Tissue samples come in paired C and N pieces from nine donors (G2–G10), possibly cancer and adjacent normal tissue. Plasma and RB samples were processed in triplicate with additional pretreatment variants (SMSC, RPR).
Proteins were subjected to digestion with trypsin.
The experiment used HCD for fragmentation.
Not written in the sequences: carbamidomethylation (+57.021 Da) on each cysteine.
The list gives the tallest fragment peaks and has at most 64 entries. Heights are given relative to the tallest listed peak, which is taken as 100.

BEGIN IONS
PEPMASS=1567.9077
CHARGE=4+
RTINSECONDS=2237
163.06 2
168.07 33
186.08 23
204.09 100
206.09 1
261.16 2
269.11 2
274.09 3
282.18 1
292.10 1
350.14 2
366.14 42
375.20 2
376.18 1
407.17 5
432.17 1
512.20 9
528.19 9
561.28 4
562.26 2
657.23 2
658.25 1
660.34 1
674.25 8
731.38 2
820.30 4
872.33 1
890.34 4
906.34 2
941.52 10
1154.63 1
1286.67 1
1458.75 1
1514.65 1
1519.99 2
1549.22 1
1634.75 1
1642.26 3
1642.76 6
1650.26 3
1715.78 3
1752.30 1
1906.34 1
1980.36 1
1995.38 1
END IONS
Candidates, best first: none found
Neutral mass: 6267.602 Da